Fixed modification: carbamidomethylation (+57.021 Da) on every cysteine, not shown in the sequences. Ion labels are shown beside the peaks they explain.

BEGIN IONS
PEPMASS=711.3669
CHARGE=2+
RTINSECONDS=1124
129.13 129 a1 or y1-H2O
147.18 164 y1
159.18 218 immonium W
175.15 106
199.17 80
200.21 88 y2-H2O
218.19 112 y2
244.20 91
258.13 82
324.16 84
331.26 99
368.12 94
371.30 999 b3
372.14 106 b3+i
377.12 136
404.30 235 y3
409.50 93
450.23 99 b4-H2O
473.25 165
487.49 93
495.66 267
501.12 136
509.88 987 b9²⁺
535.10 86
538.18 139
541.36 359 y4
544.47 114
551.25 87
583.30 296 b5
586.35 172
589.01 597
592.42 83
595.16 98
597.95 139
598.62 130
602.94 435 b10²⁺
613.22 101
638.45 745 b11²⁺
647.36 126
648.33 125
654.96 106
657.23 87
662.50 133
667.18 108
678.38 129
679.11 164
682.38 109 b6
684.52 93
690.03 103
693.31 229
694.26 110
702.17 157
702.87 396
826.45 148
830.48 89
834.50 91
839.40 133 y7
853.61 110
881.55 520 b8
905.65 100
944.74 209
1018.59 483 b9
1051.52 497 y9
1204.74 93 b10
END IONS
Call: RVDPDVAQHWAK
Estimated confidence: secure, 99%
Modified residues: none
Formula: C63H96N20O18
Monoisotopic mass: 1420.7211 Da
Error: -1.3 ppm
Bond coverage: 7 of 11
Protein: NF-kappa-B inhibitor-interacting Ras-like protein 2 (NKIRAS2, Q9NYR9)
Residues: 129-140
Observed mass: 1420.719 Da
Stretches of unproven order: R1-D3, P4-D5, A7-Q8

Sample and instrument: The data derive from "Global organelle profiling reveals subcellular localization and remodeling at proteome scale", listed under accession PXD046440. Species in the dataset: Homo sapiens and Human coronavirus OC43. The study maps the subcellular location of human proteins by immuno-capture of organelles and subcellular structures from HEK293 cells carrying CRISPR-introduced endogenous tags, followed by mass spectrometry. It also profiles how protein localization changes after infection with coronavirus OC43. A centrifugation-based nuclear/organelle/cytosol fractionation complements the immunoprecipitations. Sample details: strain: HEK293; material: cells. enzyme=trypsin. Data were collected with HCD fragmentation on Orbitrap Fusion Lumos. Fragments were measured at unit resolution, so match them within 0.5 m/z.